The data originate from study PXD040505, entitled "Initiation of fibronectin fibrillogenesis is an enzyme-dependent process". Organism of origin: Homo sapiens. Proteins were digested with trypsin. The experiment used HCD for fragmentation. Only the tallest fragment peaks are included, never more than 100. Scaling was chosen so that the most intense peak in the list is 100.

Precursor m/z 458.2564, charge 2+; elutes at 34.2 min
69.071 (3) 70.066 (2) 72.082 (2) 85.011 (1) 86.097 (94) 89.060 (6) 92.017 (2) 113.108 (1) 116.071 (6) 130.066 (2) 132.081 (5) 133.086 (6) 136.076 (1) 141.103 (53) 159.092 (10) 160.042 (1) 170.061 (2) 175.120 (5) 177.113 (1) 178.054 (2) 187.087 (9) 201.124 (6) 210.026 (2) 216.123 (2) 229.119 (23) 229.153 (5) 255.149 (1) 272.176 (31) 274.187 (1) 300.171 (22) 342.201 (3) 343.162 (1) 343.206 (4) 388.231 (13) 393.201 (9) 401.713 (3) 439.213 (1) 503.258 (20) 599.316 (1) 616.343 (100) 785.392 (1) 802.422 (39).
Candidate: IWLDNVR
Confidence: 99%
Calculated monoisotopic mass: 914.4974 Da | Intensity explained: 76% | Precursor neutral mass: 914.498 Da | Specificity: one end was not made by the enzyme
Matched peaks: Imm-V = 72.082, Imm-L/I = 86.097, Imm-W = 159.092, y1 = 175.120, int LD-28 = 201.124, int LD = 229.119, a2 = 272.176, y2 = 274.187, b2 = 300.171, int LDN = 343.162, y3 = 388.231, y6-17^2 = 393.201, y6^2 = 401.713, y4 = 503.258, y5-17 = 599.316, y5 = 616.343, y6-17 = 785.392, y6 = 802.422